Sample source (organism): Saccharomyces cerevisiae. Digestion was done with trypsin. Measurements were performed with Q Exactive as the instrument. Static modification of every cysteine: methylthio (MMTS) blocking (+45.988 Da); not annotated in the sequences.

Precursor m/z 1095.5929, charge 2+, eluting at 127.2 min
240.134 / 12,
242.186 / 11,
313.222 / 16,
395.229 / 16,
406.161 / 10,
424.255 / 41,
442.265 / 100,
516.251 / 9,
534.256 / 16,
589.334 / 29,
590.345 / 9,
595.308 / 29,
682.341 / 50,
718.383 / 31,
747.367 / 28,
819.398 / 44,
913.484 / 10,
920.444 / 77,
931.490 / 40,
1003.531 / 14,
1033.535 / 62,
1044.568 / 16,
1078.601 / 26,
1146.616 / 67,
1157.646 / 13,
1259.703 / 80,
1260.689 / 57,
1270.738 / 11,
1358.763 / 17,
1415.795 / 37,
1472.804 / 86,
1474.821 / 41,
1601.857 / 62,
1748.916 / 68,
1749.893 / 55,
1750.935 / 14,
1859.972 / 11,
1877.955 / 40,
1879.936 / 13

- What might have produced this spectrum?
  ALKEFEGGVIIITHSAEFTK
Match probability: 99%
Next best: nothing close

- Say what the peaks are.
  242.19  int(LK)
313.22  b3
395.23  y3
406.16  int(EFE)
424.26  b4-H2O
442.27  b4
534.26  int(KEFE)
589.33  b5
595.31  y5
682.34  y6
718.38  b6
819.40  y7
913.48  b9-H2O
920.44  y8
931.49  b9
1003.53  y18²⁺
1033.54  y9
1044.57  b10
1146.62  y10
1157.65  b11
1259.70  y11
1270.74  b12
1358.76  y12
1415.80  y13
1472.80  y14
1601.86  y15
1748.92  y16
1859.97  y17-H2O
1877.96  y17

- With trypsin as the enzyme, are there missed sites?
  Missed cleavage count: 1; located after K3.

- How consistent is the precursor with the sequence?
  Theory gives m/z 1095.5939; the error is then -0.9 ppm.